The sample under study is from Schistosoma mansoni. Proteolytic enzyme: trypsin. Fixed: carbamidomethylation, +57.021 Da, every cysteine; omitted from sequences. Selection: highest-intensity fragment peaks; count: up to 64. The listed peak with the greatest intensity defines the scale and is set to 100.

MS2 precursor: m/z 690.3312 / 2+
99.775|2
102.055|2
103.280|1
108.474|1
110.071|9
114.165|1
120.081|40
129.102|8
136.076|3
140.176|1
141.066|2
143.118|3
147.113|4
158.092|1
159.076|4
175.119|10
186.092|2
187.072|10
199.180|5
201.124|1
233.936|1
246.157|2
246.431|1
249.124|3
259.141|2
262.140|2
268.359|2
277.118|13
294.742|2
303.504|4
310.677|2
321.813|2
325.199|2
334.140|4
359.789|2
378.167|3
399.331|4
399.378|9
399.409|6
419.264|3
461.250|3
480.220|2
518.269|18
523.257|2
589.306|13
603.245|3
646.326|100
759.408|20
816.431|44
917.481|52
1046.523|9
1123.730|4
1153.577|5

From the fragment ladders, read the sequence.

The precursor has m/z 690.3312 and charge 2+, which gives a neutral mass of 1378.648 Da.

y ions, from the C-terminus, starting at water plus a proton (19.018):
y1 175.119: +156.101 = R
y? 461.250: +286.131 = a gap of unknown composition
y? 518.269: +57.019 = G
y? 589.306: +71.037 = A
y? 646.326: +57.020 = G
y? 759.408: +113.082 = L/I
y? 816.431: +57.023 = G
y? 917.481: +101.050 = T
y? 1046.523: +129.042 = E
Subtracting the last y ion from MH+: 333.13 = a gap that could be F + W, or M(+15.99) + W

Starting from a proton (1.007), the b series reads from the N-terminus:
b? 187.072: +186.065 = a gap that could be W, or A + D, or E + G
b? 334.140: +147.068 = F

From these steps alone: (186.065 Da)FETGLGAG(286.131 Da)R. Each L may be isoleucine.

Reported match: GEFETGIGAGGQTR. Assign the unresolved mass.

GE accounts for the 186.065 gap (calc. 186.064).
GQT accounts for the 286.131 gap (calc. 286.128).
Total: 1378.648 Da calculated, 1378.648 Da from the precursor.

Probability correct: 0.99
Peak labels: imm E = 102.06; imm F = 120.08; y1-NH3 = 158.09; a2 = 159.08; y1 = 175.12; b2 = 187.07; int EF-CO = 249.12; y2-NH3 = 259.14; int EF = 277.12; b3 = 334.14; int FET = 378.17; y4 = 461.25; y5 = 518.27; y6 = 589.31; b6-H2O = 603.25; y7 = 646.33; y8 = 759.41; y9 = 816.43; y10 = 917.48; y11 = 1046.52